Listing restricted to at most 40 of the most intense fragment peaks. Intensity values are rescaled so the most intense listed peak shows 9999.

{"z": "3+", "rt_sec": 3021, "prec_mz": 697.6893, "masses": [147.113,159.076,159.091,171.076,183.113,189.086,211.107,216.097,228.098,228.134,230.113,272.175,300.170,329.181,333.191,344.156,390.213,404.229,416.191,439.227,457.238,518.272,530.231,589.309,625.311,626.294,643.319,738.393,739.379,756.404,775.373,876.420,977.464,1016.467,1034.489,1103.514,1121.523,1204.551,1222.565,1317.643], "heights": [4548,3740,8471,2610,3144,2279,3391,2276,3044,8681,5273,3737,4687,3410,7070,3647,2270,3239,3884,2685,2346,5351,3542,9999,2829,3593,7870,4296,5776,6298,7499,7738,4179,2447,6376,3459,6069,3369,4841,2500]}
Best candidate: INTQWLLTSGTTE[+57.0215]ANAWK
Probability correct: 90%
Lower-ranked matches: none
Calculated mass: 2090.0433 Da
Mass error: +1.3 ppm
Cleavages seen: 16 of 17
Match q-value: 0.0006
Taxon: Streptomyces avidinii
Precursor neutral mass: 2090.046 Da
Peak labels: 147.113 [y(1)]; 159.076 [internal-GT]; 159.091 [imm(W)]; 171.076 [internal-TS-18]; 189.086 [internal-TS]; 211.107 [b(2)-17]; 216.097 [internal-NT]; 228.134 [b(2)]; 230.113 [internal-TQ]; 272.175 [internal-WL-28]; 300.170 [internal-WL]; 329.181 [b(3)]; 333.191 [y(2)]; 344.156 [internal-NTQ]; 404.229 [y(3)]; 416.191 [internal-TQW]; 439.227 [b(4)-18]; 457.238 [b(4)]; 518.272 [y(4)]; 530.231 [internal-NTQW]; 589.309 [y(5)]; 625.311 [b(5)-18]; 626.294 [b(5)-17]; 643.319 [b(5)]; 738.393 [b(6)-18]; 739.379 [b(6)-17]; 756.404 [b(6)]; 775.373 [y(6)]; 876.420 [y(7)]; 977.464 [y(8)]; 1034.489 [y(9)]; 1103.514 [y(10)-18]; 1121.523 [y(10)]; 1204.551 [y(11)-18]; 1222.565 [y(11)]; 1317.643 [y(12)-18]

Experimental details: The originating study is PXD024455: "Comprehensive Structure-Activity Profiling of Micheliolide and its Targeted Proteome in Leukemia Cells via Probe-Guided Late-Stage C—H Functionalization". Sample species: Homo sapiens. Conditions of this sample: strain: M9-ENL1; material: cell lysate; extract: neutravidin pull-down with biotinylated micheliolide probe. Enzyme: trypsin. Setup: Q Exactive Plus, HCD.